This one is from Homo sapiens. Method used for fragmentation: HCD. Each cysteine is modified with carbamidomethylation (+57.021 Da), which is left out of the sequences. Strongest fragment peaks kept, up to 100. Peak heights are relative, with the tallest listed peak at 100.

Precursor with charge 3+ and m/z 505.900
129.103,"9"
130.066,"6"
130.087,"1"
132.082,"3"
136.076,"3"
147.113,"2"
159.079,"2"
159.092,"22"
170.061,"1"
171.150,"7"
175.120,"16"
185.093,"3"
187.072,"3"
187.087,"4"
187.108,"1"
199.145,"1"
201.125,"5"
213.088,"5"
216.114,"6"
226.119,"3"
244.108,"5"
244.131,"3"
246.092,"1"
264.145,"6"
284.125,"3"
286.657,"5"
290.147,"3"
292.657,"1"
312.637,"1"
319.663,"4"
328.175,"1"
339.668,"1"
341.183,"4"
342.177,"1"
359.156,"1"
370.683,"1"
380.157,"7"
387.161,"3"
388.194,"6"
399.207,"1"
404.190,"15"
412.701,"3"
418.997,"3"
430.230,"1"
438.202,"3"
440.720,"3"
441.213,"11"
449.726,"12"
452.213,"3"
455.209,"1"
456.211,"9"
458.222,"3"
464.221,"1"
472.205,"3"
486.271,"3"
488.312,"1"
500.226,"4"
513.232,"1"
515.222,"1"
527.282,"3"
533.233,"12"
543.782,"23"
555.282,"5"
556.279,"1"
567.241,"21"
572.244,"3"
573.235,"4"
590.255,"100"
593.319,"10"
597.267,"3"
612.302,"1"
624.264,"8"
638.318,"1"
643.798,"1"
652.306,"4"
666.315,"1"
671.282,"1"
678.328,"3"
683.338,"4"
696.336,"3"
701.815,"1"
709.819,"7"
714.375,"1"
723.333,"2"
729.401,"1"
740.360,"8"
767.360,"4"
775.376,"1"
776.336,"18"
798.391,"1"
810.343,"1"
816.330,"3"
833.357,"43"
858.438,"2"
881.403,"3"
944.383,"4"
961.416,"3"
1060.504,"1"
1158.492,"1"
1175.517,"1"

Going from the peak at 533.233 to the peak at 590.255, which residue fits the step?
Delta = 57.022; match: glycine (G) (residue mass 57.021).

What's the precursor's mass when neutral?
1514.678 Da, the result of (m/z minus 1.00728) times 3.

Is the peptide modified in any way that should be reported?
The answer is no.

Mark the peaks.
int GE-CO 159.079, immonium W 159.092, y_1 175.120, a_2 185.093, int GE 187.072, b_2 213.088, int GW-CO 216.114, int GW 244.108, int DK 244.131, y_2 290.147, b_3 341.183, int DKD 359.156, b_7++ 370.683, y_6-NH3++ 380.157, y_3-NH3 387.161, y_3 404.190, b_4-H2O 438.202, b_8-NH3++ 455.209, b_4 456.211, y_8-H2O++ 472.205, p-NH3+++ 500.226, y_4-H2O 515.222, a_5 527.282, y_4 533.233, b_5 555.282, y_5-H2O 572.244, y_5 590.255, y_11-NH3++ 643.798, y_11++ 652.306, b_6-NH3 666.315, b_6 683.338, y_12++ 709.819, b_7-NH3 723.333, b_7 740.360, y_6 776.336, y_7-NH3 816.330, y_7 833.357, y_8-NH3 944.383, y_8 961.416, y_10-NH3 1158.492, y_10 1175.517

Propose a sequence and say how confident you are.
- PDKDVQGWGENDR	very high, 99%